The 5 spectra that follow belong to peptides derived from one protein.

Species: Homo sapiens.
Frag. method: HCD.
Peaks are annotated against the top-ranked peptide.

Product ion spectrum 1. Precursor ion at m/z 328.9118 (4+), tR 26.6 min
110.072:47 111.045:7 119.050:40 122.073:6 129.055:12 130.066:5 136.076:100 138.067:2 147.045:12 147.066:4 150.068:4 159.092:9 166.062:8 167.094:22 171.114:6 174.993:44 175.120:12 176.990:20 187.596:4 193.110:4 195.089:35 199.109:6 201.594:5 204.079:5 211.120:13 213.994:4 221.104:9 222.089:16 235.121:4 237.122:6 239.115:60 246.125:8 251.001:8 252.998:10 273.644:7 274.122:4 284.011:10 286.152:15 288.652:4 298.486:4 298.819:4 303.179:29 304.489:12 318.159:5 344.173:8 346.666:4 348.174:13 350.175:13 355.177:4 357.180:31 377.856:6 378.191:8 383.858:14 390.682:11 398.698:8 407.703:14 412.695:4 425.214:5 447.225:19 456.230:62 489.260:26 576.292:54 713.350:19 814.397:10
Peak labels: y1 +R at 175.120, y2 +Q at 303.179, y3 +W at 489.260, y4 +S at 576.292, y4++ at 288.652, y5 +H at 713.350, y5++ at 357.180, y6 +T at 814.397, y6++ at 407.703, y7++ +P at 456.230, y7+++ at 304.489, y8+++ +H at 350.175, y9+++ +T at 383.858, b3++ +YTH at 201.594, y2-NH3 at 286.152, y5-H2O++ at 348.174, y6-H2O++ at 398.698, y7-H2O++ at 447.225, a2 at 237.122, int. PT-CO at 171.114, int. PT at 199.109, int. TH-CO at 211.120, int. TH-H2O at 221.104, int. HP at 235.121, int. TH at 239.115, int. SW-CO at 246.125, int. SW at 274.122, imm. H at 110.072, imm. Y at 136.076, imm. W at 159.092
Proposed sequence: YTHPTHSWQR 0.99

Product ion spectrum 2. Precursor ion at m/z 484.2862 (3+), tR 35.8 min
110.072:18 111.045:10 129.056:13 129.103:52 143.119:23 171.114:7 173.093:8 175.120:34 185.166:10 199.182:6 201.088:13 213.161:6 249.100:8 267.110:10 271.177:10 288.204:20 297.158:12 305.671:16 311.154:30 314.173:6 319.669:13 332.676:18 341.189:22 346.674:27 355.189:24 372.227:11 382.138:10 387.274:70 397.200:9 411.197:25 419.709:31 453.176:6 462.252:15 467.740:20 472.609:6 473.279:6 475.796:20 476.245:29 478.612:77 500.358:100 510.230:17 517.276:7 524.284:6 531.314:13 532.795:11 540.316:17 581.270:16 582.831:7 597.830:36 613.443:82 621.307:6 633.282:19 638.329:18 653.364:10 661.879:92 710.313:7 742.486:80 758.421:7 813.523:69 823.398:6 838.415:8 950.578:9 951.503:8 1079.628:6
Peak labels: y1 +R at 175.120, y2 +L at 288.204, y3 +V at 387.274, y4 +I at 500.358, y5 +L at 613.443, y6 +E at 742.486, y7 +A at 813.523, y8 +H at 950.578, y8++ at 475.796, y9 +E at 1079.628, y9++ at 540.316, y10++ +D at 597.830, y11++ +K at 661.879, b2++ +KK at 129.103, b3 +D at 372.227, b5 +EH at 638.329, b5++ at 319.669, b6++ +A at 355.189, b7 +E at 838.415, b7++ at 419.709, b8 +L at 951.503, b9++ +I at 532.795, y2-NH3 at 271.177, y9-H2O++ at 531.314, y11-NH3++ at 653.364, b5-NH3 at 621.307, b5-NH3++ at 311.154, b6-NH3++ at 346.674, b7-NH3++ at 411.197, b8-NH3++ at 467.740, b9-NH3++ at 524.284, p-NH3+++ at 478.612, int. AE-CO at 173.093, int. IV-CO at 185.166, int. AE at 201.088, int. IV at 213.161, int. EH-H2O at 249.100, int. EH at 267.110, int. AEL at 314.173, int. DEH at 382.138, int. DEHA at 453.176, int. KDEH at 510.230, imm. H at 110.072
Proposed sequence: KKDEHAELIVLR 0.99

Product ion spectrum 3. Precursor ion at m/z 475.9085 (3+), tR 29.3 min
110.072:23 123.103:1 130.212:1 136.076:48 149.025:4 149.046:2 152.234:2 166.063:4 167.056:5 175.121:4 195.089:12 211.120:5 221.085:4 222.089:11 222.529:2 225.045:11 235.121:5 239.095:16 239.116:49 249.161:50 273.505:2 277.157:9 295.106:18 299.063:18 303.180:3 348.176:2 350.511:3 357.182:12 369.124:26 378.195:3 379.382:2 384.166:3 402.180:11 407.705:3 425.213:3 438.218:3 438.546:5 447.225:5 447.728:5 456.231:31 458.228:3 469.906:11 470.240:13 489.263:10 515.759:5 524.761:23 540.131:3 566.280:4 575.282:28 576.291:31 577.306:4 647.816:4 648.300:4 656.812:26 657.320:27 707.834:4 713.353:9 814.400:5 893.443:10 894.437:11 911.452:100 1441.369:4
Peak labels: y1 +R at 175.121, y2 +Q at 303.180, y3 +W at 489.263, y4 +S at 576.291, y6 +TH at 814.400, y6++ at 407.705, y7 +P at 911.452, y7++ at 456.231, y8++ +H at 524.761, y9++ +T at 575.282, y10++ +Y at 656.812, b2 +LY at 277.157, b3 +T at 378.195, b6 +HPT at 713.353, b6++ at 357.182, y7-H2O at 893.443, y7-NH3 at 894.437, y7-H2O++ at 447.225, y8-H2O++ at 515.759, y9-H2O++ at 566.280, y10-H2O++ at 647.816, y10-NH3++ at 648.300, b6-H2O++ at 348.176, a2 at 249.161, p-H2O+++ at 469.906, p-NH3+++ at 470.240, int. TH-CO at 211.120, int. HP at 235.121, int. TH at 239.116, int. YTH-H2O at 384.166, int. YTH at 402.180, imm. H at 110.072, imm. Y at 136.076, y7-H2O++ isotope at 447.728, y10++ isotope at 657.320
Proposed sequence: LYTHPTHSWQR 0.99

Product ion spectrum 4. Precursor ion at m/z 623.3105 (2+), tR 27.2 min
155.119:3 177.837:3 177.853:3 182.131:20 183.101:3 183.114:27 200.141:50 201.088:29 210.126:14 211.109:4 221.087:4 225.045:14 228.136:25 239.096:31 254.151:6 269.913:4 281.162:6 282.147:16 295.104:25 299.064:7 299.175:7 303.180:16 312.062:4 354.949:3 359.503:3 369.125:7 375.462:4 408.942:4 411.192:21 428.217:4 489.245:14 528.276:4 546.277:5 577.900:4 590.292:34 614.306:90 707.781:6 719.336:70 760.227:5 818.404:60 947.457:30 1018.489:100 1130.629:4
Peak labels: y2 +QR at 303.180, y4 +GE at 489.245, y5 +T at 590.292, y6 +E at 719.336, y7 +V at 818.404, y8 +E at 947.457, y9 +A at 1018.489, b2 +QV at 228.136, b3 +A at 299.175, b4 +E at 428.217, b2-H2O at 210.126, b2-NH3 at 211.109, b3-H2O at 281.162, b3-NH3 at 282.147, b4-NH3 at 411.192, a2 at 200.141, p-H2O++ at 614.306, int. AE at 201.088
Proposed sequence: QVAEVETGEQR 0.99

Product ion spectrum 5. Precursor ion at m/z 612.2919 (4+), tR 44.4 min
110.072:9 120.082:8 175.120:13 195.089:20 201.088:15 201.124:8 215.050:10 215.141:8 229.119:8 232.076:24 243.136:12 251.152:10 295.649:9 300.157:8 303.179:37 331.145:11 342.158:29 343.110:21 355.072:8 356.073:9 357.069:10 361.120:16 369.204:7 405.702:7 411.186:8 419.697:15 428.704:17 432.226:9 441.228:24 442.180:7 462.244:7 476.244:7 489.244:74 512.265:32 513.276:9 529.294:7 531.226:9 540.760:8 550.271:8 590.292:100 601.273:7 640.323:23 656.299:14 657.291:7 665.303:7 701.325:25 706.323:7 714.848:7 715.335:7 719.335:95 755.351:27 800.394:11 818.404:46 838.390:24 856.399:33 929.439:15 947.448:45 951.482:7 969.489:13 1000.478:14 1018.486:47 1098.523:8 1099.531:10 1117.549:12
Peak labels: y1 +R at 175.120, y2 +Q at 303.179, y3 +E at 432.226, y4 +G at 489.244, y5 +T at 590.292, y5++ at 295.649, y6 +E at 719.335, y7 +V at 818.404, y8 +E at 947.448, y9 +A at 1018.486, y10 +V at 1117.549, b10++ at 601.273, b11++ +Q at 665.303, y6-H2O at 701.325, y7-H2O at 800.394, y8-H2O at 929.439, y9-H2O at 1000.478, y10-H2O++ at 550.271, b11-H2O++ at 656.299, b12-NH3++ at 706.323, int. AE at 201.088, int. EV-CO at 201.124, int. TL at 215.141, int. EV at 229.119, int. LE at 243.136, int. VAE at 300.157, int. LEC[+57.0215]Q at 531.226, imm. H at 110.072, imm. F at 120.082
Proposed sequence: HFVAQDTLEC[+57.0215]QVAEVETGEQR 0.99

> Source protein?
Sialidase-2 (NEU2, Q9Y3R4).

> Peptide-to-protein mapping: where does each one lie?
KKDEHAELIVLR (44-55), HFVAQDTLECQVAEVETGEQR (210-230), QVAEVETGEQR (220-230), LYTHPTHSWQR (294-304), YTHPTHSWQR (295-304).

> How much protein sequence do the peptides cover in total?
Of 380 residues, they cover 44 (12%).